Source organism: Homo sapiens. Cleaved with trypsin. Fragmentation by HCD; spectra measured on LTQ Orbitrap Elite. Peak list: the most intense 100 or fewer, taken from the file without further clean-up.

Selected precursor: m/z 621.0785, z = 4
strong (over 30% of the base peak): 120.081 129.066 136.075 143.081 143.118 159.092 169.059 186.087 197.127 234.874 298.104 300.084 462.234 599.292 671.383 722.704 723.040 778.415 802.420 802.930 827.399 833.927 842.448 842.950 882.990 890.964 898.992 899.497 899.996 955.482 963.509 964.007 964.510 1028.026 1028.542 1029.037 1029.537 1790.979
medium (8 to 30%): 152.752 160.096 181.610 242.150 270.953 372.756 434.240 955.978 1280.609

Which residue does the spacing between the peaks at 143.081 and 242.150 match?
Peak-to-peak difference 99.069; matches valine (V), residue mass 99.068.

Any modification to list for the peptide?
No, none to report.

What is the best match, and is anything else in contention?
AAVGQEEIQLRLAQFVEHWEK, very high

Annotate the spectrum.
mz,ion
120.08,immonium F
143.08,b2
159.09,immonium W
186.09,int. GQ
242.15,b3
462.23,y3
599.29,y4
778.42,y12++
827.40,y6
833.93,y13-NH3++
842.45,y13++
842.95,y13++ iso1
898.99,y14++
899.50,y14++ iso1
900.00,y14++ iso2
963.51,y15++
964.01,y15++ iso1
964.51,y15++ iso2
1028.03,y16++

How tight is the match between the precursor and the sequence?
Using the theoretical m/z of 621.0776, one obtains an error of +1.5 ppm.

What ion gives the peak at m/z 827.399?
m/z 827.399 is labelled y6, which refers to the last 6 residues (VEHWEK), charge 1+.

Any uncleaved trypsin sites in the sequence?
Yes; the enzyme missed 1, after R11.

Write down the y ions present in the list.
y3, y4, y6, y12, y13, y14, y15 and y16.